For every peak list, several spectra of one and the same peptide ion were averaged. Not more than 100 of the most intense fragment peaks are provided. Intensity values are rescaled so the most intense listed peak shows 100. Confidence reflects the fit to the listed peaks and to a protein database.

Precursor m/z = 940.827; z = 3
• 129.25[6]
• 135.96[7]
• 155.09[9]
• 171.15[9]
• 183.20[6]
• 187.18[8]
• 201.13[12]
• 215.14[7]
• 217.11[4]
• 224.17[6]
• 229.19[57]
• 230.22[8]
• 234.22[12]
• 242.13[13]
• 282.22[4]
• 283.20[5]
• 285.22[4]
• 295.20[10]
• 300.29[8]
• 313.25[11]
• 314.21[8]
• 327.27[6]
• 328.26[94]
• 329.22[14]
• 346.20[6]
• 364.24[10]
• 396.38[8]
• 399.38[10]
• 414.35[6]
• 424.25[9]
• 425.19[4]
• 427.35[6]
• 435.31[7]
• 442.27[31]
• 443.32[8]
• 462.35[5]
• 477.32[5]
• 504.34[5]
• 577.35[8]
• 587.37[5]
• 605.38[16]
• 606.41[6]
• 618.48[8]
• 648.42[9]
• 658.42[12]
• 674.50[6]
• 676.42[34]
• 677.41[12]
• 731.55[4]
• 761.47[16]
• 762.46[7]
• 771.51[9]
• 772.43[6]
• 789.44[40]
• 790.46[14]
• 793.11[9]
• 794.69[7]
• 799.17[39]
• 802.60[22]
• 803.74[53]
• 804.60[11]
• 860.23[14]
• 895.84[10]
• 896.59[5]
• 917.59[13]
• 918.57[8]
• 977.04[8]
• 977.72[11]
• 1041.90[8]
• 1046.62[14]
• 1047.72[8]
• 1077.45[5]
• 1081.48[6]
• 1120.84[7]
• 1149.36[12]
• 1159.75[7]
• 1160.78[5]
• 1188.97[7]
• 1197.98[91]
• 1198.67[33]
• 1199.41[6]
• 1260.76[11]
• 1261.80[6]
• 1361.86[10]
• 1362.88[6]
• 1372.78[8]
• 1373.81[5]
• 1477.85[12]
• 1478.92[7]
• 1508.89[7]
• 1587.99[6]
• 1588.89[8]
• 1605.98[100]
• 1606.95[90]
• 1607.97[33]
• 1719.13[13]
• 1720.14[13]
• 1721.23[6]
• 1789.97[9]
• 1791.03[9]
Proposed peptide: IDVVPGSAEYALPFTTLEDALRVESK
Match confidence: confident
Chemical formula: C127H202N30O42 | Order not shown by the fragments: I1-D2, S7-A8, V23-E24, S25-K26
Ion assignments:
ion	m/z
y2	234.22
y4	462.35
y5	618.48
y6	731.55
y7	802.60
y8	917.59
y9	1046.62
y10	1159.75
y11	1260.76
y12	1361.86
y13	1508.89
y14	1605.98
y14(2+)	803.74
y15	1719.13
y15(2+)	860.23
y16	1789.97
y16(2+)	895.84
y17(2+)	977.04
y18(2+)	1041.90
y20(2+)	1120.84
y21(2+)	1149.36
y22(2+)	1197.98
y22(3+)	799.17
b2	229.19
b3	328.26
b4	427.35
y1-H2O	129.25
y2-NH3	217.11
y3-NH3	346.20
y14-H2O	1587.99
y14-NH3	1588.89
y14-H2O(2+)	794.69
a2	201.13
a3	300.29
a4	399.38
y8 13C	918.57
y9 13C	1047.72
y10 13C	1160.78
y11 13C	1261.80
y12 13C	1362.88
y14 13C	1606.95
y15 13C	1720.14
y16 13C	1791.03

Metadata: Species of origin: Zea mays. Acquired with HCD fragmentation. Fragment tolerance: 0.5 m/z.